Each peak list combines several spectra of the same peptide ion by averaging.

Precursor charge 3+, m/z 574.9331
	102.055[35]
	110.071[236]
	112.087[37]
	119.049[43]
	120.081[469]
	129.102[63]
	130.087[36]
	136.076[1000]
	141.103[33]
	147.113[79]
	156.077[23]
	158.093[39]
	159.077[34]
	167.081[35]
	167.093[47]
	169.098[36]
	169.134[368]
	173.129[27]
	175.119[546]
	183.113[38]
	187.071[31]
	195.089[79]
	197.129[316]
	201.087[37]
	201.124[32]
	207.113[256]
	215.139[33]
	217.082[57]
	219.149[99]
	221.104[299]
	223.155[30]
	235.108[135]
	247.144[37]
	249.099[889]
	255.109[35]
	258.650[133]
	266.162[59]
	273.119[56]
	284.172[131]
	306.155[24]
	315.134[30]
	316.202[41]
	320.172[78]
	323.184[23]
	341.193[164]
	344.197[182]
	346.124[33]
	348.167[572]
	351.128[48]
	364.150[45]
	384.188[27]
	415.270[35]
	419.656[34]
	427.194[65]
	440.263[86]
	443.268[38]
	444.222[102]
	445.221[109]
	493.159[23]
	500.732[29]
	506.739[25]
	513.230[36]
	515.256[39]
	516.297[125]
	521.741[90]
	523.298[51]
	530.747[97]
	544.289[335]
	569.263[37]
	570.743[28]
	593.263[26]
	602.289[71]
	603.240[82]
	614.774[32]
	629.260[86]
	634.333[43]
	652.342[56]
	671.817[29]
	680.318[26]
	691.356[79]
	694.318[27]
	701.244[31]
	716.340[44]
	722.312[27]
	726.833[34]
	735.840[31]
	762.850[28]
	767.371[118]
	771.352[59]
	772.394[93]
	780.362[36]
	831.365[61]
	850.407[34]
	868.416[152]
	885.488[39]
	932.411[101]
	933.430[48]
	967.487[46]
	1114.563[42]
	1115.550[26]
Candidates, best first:
#1 YAEIADHLGLSAPGDR and a potassium ion in place of a proton (+37.956 Da), position not fixed by the fragments | confident, 99%
Protein: Bifunctional aldehyde-alcohol dehydrogenase AdhE (adhE, P0A9Q7)
Location: 775-790
Fragment ions: {"Y immonium": 136.076, "y1": 175.119, "a2": 207.113, "H immonium": 110.071, "b2": 235.108, "y4": 444.222, "y8": 772.394, "y6": 602.289, "y4-NH3": 427.194, "y15-H2O^2": 771.352, "y2-NH3": 273.119, "b3": 364.150, "y1-NH3": 158.093, "y5": 515.256, "y9": 885.488, "R-NH3 immonium": 112.087, "precursor-NH3^3": 569.263, "y15^2": 780.362, "E immonium": 102.055, "b7^2": 419.656, "y12-H2O^2": 614.774, "b6": 701.244, "y14-H2O^2": 735.840, "y13-NH3^2": 671.817, "y13^2": 680.318}

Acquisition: The analysed material came from Escherichia coli. Fragmentation was carried out by HCD.